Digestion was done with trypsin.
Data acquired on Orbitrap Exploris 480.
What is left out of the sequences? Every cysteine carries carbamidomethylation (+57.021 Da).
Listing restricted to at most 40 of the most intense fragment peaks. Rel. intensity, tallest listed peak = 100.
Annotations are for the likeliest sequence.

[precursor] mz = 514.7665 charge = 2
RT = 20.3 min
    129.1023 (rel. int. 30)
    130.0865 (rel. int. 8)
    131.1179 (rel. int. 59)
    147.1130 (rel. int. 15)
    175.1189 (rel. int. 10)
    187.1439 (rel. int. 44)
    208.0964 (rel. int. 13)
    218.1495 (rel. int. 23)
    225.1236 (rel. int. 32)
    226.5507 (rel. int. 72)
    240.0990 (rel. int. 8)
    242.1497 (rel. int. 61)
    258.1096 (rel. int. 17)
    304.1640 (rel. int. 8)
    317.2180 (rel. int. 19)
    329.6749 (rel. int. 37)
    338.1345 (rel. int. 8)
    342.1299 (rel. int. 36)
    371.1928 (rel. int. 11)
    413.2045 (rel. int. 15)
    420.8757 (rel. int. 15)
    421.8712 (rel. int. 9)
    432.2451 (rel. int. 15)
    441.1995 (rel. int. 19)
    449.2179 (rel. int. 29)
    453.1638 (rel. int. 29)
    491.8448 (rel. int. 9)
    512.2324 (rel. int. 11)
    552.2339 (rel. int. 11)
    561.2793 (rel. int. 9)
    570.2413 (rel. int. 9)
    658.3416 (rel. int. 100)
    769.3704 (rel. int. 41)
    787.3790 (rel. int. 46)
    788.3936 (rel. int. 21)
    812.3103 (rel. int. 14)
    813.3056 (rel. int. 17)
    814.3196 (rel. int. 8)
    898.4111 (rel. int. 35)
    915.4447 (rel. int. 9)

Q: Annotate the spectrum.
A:
147.1130 → y1 +K
218.1495 → y2 +A
317.2180 → y3 +V
432.2451 → y4 +D
658.3416 → y6 +PE
329.6749 → y6^2+
787.3790 → y7 +E
915.4447 → y8 +Q
242.1497 → b2 +IQ
371.1928 → b3 +E
129.1023 → y1-H2O
130.0865 → y1-NH3
769.3704 → y7-H2O
898.4111 → y8-NH3
449.2179 → y8-H2O^2+
225.1236 → b2-NH3
240.0990 → internal-QE-H2O
258.1096 → internal-QE
342.1299 → internal-PED
441.1995 → internal-PEDV
512.2324 → internal-PEDVA

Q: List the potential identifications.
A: IQEPEDVAK
Confidence in the match: 0.99

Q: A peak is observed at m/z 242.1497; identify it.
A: m/z 242.1497 is b2: the first 2 residues (IQ), charge 1+.